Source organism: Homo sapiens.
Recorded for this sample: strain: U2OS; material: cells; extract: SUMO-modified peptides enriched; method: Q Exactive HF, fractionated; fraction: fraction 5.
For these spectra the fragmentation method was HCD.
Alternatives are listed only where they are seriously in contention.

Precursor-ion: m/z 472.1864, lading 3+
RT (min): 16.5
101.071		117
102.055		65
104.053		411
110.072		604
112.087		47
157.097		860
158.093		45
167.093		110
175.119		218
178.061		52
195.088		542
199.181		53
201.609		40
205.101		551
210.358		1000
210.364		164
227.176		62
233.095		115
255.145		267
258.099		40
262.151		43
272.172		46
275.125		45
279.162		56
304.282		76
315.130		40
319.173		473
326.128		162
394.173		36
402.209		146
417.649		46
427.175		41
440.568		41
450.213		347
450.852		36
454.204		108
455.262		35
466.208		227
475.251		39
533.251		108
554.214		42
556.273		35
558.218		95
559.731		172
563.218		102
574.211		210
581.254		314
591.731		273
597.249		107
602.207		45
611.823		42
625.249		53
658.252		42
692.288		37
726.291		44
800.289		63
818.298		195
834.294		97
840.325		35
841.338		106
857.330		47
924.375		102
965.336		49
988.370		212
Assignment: TMGHMMEM[Oxidation]MGSR
Match confidence: tentative
Alternative assignments: TMGHM[Oxidation]MEMMGSR - doubtful; TMGHMM[Oxidation]EMMGSR - doubtful; TMGHMMEMM[Oxidation]GSR - doubtful
The peaks do not settle the modification site.
Organism: Homo sapiens
Peak assignments (best match): 175.119 y1 | 262.151 y2 | 319.173 y3 | 450.213 y4 | 597.249 y5 | 726.291 y6 | 857.330 y7 | 988.370 y8 | 563.218 y9++ | 591.731 y10++ | 233.095 b2 | 427.175 b4 | 558.218 b5 | 818.298 b7 | 965.336 b8 | 158.093 y1-NH3 | 533.251 y5-CH4SO | 924.375 y8-CH4SO | 554.214 y9-H2O++ | 559.731 y10-CH4SO++ | 800.289 b7-H2O | 205.101 a2 | 450.852 parent-CH4SO+++ | 167.093 GH-CO internal | 195.088 GH internal | 326.128 MGH internal | 102.055 Imm-E | 104.053 Imm-M | 110.072 Imm-H | 112.087 Imm-R-NH3